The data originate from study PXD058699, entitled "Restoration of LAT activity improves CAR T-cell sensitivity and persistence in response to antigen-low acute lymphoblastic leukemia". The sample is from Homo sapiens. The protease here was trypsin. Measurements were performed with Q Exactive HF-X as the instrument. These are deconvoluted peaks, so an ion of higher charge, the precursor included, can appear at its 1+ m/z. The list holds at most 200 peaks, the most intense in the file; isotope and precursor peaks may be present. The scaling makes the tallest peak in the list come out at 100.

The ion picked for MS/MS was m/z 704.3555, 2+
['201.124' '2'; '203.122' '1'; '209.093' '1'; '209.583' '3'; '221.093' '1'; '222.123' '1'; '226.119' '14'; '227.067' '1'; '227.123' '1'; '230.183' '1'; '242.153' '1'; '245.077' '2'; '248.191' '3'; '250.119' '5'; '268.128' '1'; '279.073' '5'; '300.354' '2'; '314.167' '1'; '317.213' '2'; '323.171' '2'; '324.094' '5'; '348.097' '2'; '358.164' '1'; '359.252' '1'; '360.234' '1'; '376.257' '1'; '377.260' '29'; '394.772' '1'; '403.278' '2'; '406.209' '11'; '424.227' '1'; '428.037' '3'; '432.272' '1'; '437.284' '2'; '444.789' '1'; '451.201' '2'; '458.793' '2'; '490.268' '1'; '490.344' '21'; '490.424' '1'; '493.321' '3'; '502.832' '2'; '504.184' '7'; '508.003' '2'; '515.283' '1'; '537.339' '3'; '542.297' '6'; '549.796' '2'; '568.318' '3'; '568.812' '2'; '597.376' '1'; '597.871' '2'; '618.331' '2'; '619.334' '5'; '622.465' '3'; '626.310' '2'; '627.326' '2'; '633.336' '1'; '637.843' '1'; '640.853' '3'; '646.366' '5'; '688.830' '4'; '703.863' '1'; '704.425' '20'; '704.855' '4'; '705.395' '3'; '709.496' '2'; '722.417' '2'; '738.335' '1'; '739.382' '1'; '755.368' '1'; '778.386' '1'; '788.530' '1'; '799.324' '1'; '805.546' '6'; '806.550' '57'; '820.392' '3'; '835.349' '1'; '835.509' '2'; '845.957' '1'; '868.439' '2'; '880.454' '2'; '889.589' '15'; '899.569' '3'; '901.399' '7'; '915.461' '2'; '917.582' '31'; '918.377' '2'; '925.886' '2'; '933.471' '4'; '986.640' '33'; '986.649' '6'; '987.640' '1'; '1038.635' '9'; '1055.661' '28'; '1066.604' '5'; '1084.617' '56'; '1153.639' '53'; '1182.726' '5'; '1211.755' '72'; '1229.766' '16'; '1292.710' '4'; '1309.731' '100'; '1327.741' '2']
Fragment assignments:
  226.119 b3-H3PO4
  227.123 b3-H3PO4 isotope
  279.073 int. PT(ph)
  317.213 int. PSK(+4)
  323.171 b4-H3PO4
  324.094 b3
  359.252 y3-H2O
  360.234 y3-NH3
  377.260 y3
  394.772 y7-H2O++
  490.344 y4
  504.184 b5-H3PO4
  622.465 y5
  626.310 y10++
  709.496 y6
  806.550 y7
  820.392 b8-H3PO4
  889.589 y8-H3PO4
  933.471 b9-H3PO4
  986.640 y9-H3PO4
  987.640 y9-H3PO4 isotope
  1066.604 y9-H2O
  1084.617 y9
  1153.639 y10-H3PO4
Suggested sequence: GVS(ph)PT(ph)PSK(+4)IPVR(+6)
Assignment confidence: firm, 99%
Other contenders: none close
Modifications: phosphorylation on S3, phosphorylation on T5, a SILAC label on K8 and a heavy SILAC label on R12
Monoisotopic mass: 1406.6969 Da
Precursor error: -0.3 ppm
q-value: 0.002
Source protein: Tastin (TROAP, Q12815)
Position in protein: 14-25
Stretches of unproven order: G1-V2, P4-T5, P10-R12